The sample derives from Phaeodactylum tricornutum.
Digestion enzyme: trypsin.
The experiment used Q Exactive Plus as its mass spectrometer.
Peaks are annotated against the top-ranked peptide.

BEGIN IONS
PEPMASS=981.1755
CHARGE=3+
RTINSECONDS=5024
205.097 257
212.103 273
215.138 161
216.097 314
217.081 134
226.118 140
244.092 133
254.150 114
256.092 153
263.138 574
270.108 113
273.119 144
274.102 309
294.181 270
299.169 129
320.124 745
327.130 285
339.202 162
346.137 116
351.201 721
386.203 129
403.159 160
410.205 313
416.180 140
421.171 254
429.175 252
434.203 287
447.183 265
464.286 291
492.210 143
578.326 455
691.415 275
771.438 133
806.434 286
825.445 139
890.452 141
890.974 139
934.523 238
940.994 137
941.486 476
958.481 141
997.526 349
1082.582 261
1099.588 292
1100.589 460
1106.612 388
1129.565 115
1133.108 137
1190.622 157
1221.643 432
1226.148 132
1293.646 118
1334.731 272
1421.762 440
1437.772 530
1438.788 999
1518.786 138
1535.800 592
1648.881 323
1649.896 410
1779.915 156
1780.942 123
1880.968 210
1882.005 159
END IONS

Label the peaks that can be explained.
[(294.181, "y2"), (351.201, "y3"), (464.286, "y4"), (578.326, "y5"), (691.415, "y6"), (806.434, "y7"), (934.523, "y8"), (1106.612, "y10"), (1221.643, "y11"), (1334.731, "y12"), (1421.762, "y13"), (1535.800, "y14"), (1648.881, "y15"), (1779.915, "y16"), (890.452, "y16++"), (1880.968, "y17"), (940.994, "y17++"), (997.526, "y18++"), (1082.582, "y20++"), (1133.108, "y21++"), (205.097, "b2"), (320.124, "b3"), (421.171, "b4"), (492.210, "b5"), (1518.786, "y14-NH3"), (403.159, "b4-H2O"), (215.138, "LT internal"), (216.097, "NT internal"), (217.081, "DT internal"), (256.092, "GDT-H2O internal"), (273.119, "NTG internal"), (274.102, "GDT internal"), (386.203, "NTGI internal"), (1649.896, "y15 M+1")]

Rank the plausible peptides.
FGDTAANTGILTMLNSLDATKDINIGFK
Estimated confidence: near certain
Next best: none close